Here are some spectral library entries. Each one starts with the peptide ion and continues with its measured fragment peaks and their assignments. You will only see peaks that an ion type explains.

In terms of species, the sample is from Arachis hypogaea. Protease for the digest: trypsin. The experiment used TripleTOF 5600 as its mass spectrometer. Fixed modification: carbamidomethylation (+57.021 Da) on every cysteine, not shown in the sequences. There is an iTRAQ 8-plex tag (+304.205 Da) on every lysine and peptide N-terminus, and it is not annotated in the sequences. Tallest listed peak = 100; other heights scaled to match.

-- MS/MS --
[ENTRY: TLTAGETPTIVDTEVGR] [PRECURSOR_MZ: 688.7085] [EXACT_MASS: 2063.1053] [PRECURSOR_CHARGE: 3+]
158.093|10 [y1-NH3+]
171.112|32 [int. TP-CO]
175.119|21 [y1+]
181.098|29 [int. TP-H2O]
187.071|14 [int. GE]
199.107|25 [int. TP]
231.097|15 [int. ET]
314.182|11 [y3-NH3+]
331.210|35 [y3+]
406.259|44 [b1+]
491.345|10 [a2+]
501.332|12 [b2-H2O+]
519.344|38 [b2+]
561.303|100 [y5+]
602.378|36 [b3-H2O+]
620.388|28 [b3+]
673.415|12 [b4-H2O+]
676.326|43 [y6+]
691.420|26 [b4+]
748.454|42 [b5+]
775.396|76 [y7+]
877.492|33 [b6+]
888.475|27 [y8+]
978.557|18 [b7+]
989.528|32 [y9+]
1086.588|65 [y10+]
ID confidence: 99%

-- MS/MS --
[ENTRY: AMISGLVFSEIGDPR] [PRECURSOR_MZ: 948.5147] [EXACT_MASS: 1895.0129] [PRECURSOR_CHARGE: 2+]
175.120|13 [y1+]
272.173|100 [y2+]
376.242|10 [b1+]
507.291|9 [b2+]
620.372|10 [b3+]
689.395|6 [b4-H2O+]
707.409|9 [b4+]
764.426|6 [b5+]
877.514|9 [b6+]
ID confidence: 99%

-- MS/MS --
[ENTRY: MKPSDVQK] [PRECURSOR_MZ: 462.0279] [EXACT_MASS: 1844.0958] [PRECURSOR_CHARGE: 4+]
282.108|12 [int. PSD-H2O]
300.120|42 [int. PSD]
305.210|42 [tag ion]
408.249|11 [a1+]
436.247|28 [b1+]
451.315|100 [y1+]
562.347|7 [y2-NH3+]
579.380|12 [y2+]
678.457|7 [y3+]
732.420|8 [int. KPSD]
863.459|11 [y5-NH3+]
868.545|73 [b2+]
977.551|8 [y6+]
1167.677|39 [b5+]
ID confidence: 99%

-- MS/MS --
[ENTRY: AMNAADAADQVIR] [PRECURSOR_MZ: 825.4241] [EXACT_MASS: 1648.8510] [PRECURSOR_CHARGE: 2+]
175.120|4 [y1+]
376.245|11 [b1+]
507.293|3 [b2+]
515.332|7 [y4+]
572.290|4 [y11++]
692.373|4 [b4+]
772.434|7 [y7+]
816.928|3 [prec-NH3++]
878.442|5 [b6+]
958.502|3 [y9+]
1274.617|2 [y12+]
1345.645|9 [b11-NH3+]
1649.855|100 [prec+]
ID confidence: 90%